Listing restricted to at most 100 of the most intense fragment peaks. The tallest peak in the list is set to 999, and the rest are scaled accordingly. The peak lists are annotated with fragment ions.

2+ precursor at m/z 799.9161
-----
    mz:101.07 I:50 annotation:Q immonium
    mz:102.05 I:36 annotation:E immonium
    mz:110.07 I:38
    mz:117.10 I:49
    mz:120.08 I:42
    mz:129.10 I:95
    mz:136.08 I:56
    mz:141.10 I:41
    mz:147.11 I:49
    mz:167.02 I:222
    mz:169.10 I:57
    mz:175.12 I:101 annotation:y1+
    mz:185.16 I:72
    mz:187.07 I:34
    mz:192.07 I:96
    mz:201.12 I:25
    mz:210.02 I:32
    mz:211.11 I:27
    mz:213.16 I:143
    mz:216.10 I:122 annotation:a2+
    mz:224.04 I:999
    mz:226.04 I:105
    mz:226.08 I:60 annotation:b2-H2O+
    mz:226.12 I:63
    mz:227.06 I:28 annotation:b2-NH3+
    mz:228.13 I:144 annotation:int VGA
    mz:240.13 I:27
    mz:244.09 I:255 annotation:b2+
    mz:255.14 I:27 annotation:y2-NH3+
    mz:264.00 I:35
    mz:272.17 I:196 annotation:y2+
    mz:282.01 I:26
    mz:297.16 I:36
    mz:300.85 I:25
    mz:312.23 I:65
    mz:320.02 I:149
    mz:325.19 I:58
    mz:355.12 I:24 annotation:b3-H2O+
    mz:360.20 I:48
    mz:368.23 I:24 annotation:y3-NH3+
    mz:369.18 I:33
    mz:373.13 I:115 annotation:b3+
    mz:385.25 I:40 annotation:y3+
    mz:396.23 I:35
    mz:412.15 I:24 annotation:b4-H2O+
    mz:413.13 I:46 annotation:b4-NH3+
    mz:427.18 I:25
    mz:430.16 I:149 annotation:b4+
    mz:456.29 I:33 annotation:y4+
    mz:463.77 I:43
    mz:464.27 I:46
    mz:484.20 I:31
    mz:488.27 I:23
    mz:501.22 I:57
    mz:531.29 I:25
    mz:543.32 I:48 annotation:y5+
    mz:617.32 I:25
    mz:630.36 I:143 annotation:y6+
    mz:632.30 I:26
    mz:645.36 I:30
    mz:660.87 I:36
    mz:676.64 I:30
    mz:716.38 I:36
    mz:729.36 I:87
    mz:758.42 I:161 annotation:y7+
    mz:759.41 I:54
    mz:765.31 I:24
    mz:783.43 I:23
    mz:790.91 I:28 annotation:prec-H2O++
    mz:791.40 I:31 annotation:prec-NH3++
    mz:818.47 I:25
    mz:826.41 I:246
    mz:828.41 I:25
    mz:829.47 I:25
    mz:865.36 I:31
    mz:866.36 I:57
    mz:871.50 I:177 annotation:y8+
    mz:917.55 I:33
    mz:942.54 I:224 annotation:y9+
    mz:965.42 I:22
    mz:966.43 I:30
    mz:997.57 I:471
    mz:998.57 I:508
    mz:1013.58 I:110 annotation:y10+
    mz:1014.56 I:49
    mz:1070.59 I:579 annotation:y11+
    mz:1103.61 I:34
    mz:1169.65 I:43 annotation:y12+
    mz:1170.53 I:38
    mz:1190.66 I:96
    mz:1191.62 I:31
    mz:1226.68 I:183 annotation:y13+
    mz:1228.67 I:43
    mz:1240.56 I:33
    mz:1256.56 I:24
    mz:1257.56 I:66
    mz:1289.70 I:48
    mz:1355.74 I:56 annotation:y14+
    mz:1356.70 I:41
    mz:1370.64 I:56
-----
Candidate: NEEGVGAALQSSALPR
Match probability: 90%
Chemical formula: C66H111N21O25
Backbone bonds with an ion: 14 of 15
Order taken from the database: N1-E2

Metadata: The digestion used trypsin. For these measurements the instrument was Q Exactive HF.